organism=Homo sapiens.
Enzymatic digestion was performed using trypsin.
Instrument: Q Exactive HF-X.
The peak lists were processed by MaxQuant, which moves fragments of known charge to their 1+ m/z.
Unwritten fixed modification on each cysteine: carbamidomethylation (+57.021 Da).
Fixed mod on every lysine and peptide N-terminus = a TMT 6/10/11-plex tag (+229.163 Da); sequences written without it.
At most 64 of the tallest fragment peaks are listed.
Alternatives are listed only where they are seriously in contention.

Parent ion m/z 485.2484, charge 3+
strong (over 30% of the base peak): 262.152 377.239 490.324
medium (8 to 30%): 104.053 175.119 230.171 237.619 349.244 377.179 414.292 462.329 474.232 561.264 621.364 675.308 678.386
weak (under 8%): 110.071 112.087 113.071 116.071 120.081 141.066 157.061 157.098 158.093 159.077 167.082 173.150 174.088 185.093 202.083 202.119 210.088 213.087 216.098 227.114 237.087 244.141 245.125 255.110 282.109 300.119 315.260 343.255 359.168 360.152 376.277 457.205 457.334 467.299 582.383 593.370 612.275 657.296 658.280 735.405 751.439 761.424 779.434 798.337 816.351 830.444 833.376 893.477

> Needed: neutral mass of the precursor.
Taking the proton mass 1.00728 off the m/z and then multiplying by 3 gives 1452.723 Da.

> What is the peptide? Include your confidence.
FLMGTNSPDSR
Confidence: very strong, 99%
Runners-up: n/a

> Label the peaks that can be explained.
mz,ion
175.119,y1 +R
262.152,y2 +S
377.179,y3 +D
474.232,y4 +P
237.619,y4^2
561.264,y5 +S
675.308,y6 +N
833.376,y8 +GT
377.239,b1 +F
490.324,b2 +L
621.364,b3 +M
678.386,b4 +G
779.434,b5 +T
893.477,b6 +N
158.093,y1-NH3
244.141,y2-H2O
245.125,y2-NH3
359.168,y3-H2O
360.152,y3-NH3
457.205,y4-NH3
657.296,y6-H2O
658.280,y6-NH3
816.351,y8-NH3
761.424,b5-H2O
349.244,a1
462.329,a2
593.370,a3
751.439,a5
141.066,int(GT-H2O)
157.098,int(SP-CO)
159.077,int(GT)
167.082,int(SP-H2O)
174.088,int(NS-CO)
185.093,int(SP)
202.083,int(NS)
213.087,int(PD)
216.098,int(TN)
282.109,int(SPD-H2O)
300.119,int(SPD)
104.053,imm M
112.087,imm R-NH3
120.081,imm F
230.171,intact tag

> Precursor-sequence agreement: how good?
The m/z calculates to 485.2484, so the error is 0.0 ppm.